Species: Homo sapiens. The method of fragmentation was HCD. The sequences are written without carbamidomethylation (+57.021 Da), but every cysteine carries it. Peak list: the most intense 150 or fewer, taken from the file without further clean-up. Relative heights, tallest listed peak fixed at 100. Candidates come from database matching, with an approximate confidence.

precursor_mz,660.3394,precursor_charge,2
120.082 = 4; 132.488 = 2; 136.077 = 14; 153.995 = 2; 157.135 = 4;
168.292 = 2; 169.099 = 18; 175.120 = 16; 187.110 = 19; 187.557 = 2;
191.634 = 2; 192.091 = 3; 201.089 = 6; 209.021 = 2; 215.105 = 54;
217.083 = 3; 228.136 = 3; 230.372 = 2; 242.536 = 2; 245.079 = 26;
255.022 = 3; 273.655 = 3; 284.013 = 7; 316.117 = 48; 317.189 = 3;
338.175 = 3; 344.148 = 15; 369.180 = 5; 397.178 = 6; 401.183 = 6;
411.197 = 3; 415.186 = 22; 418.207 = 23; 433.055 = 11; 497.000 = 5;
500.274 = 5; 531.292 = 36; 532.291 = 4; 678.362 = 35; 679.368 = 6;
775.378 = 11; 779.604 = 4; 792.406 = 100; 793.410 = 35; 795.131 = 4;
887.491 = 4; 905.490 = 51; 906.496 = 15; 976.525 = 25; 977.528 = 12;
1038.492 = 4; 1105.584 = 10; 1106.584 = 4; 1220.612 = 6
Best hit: VDEAINFINER [0.99]
Elemental formula: C57H90N16O20
Monoisotopic mass: 1318.6517 Da
Bonds covered: 8 of 10
Protein: Aldehyde dehydrogenase family 3 member A2 (ALDH3A2, P51648)
Location: 345-355
Stretches of unproven order: V1-D2, N9-E10
Peak labels: 120.082 [immonium F], 175.120 [y1+], 187.110 [a2+], 201.089 [internal-EA], 215.105 [b2+], 217.083 [internal-DE-CO], 228.136 [internal-IN], 245.079 [internal-DE], 316.117 [internal-DEA], 344.148 [b3+], 397.178 [b4-H2O+], 401.183 [y3-NH3+], 415.186 [b4+], 418.207 [y3+], 531.292 [y4+], 532.291 [y4+ 13C], 678.362 [y5+], 679.368 [y5+ 13C], 775.378 [y6-NH3+], 792.406 [y6+], 793.410 [y6+ 13C], 905.490 [y7+], 906.496 [y7+ 13C], 976.525 [y8+], 977.528 [y8+ 13C]